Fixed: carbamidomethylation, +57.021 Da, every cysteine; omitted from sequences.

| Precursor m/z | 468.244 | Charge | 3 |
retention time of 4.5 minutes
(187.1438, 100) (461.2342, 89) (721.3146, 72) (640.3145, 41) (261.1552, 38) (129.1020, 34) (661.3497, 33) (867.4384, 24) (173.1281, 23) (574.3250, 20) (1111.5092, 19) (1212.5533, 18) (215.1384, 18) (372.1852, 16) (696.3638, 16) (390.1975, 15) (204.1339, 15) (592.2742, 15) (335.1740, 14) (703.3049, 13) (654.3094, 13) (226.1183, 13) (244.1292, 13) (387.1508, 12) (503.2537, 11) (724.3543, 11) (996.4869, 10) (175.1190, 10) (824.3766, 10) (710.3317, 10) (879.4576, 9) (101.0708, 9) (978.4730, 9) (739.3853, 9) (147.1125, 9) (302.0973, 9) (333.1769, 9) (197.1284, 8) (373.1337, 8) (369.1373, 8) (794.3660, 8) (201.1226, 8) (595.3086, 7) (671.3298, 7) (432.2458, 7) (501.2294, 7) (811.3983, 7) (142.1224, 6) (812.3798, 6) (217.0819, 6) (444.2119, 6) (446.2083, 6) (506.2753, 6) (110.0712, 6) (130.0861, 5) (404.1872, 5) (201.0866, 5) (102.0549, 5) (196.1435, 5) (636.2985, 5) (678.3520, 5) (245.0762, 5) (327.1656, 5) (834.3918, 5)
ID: QLKDEGASLAENK
Est. probability: 99%
Alternative assignments: none
Calculated mass: 1401.7100 Da
Explained intensity: 35%
Backbone bonds with an ion: 6 of 12
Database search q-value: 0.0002
Observed mass: 1401.710 Da
Order not fixed by the main ion series: Q1-G6, S8-L9
Peak labels:
147.1125  y_1 +K
261.1552  y_2 +N
390.1975  y_3 +E
461.2342  y_4 +A
661.3497  y_6 +SL
671.3298  b_6
129.1020  y_1-H2O
130.0861  y_1-NH3
244.1292  y_2-NH3
372.1852  y_3-H2O
444.2119  y_4-NH3
654.3094  b_6-NH3
327.1656  b_6-H2O^2+
724.3543  b_7-H2O
811.3983  b_8-H2O
812.3798  b_8-NH3
101.0708  a_1
302.0973  DEG internal
373.1337  DEGA internal
102.0549  E immonium

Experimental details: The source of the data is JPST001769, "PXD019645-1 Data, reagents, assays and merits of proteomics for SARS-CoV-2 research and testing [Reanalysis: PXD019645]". enzyme=trypsin. The data come from Orbitrap Fusion Lumos.